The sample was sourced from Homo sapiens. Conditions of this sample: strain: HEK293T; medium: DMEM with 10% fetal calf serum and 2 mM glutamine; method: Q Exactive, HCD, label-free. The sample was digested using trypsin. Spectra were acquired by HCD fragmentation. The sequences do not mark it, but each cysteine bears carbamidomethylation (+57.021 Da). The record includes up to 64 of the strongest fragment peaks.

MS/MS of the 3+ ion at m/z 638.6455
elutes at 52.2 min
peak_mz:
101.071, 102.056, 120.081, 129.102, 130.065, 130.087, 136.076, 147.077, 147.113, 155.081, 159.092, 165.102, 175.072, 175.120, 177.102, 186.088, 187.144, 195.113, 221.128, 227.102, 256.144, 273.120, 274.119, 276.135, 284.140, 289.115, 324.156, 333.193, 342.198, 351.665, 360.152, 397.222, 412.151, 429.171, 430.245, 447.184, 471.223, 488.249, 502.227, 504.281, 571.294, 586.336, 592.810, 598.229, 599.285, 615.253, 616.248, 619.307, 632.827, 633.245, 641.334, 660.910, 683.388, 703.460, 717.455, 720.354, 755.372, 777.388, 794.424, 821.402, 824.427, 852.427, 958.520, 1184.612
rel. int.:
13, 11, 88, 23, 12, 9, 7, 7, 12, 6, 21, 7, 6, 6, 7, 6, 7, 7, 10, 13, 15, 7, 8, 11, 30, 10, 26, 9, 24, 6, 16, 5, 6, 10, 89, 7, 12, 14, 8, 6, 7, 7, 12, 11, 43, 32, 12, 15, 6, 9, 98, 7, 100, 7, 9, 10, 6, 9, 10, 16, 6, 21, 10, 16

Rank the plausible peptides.
  SSNASWPPEFQPGVPWK (very high)

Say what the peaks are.
683.388 y6 | 641.334 y11++ | 430.245 y3 | 120.081 Imm-F | 599.285 int. PPEFQ | 615.253 b6-H2O | 284.140 int. WP | 324.156 int. PPE | 342.198 y6++ | 129.102 y1-H2O | 159.092 Imm-W | 1184.612 y10 | 360.152 b4 | 256.144 int. WP-CO | 101.071 Imm-Q | 227.102 int. PE | 147.113 y1 | 592.810 y10++ | 471.223 int. PPEF | 276.135 int. FQ | 102.056 Imm-E | 794.424 y7-NH3 | 958.520 y8 | 429.171 b5-H2O | 289.115 b3 | 333.193 y2 | 130.087 y1-NH3 | 502.227 int. PEFQ | 274.119 int. SW | 586.336 y5 | 195.113 int. PP | 447.184 b5 | 147.077 a2 | 273.120 int. SNA | 632.827 y11-NH3++ | 186.088 int. NA | 155.081 int. PG | 175.072 b2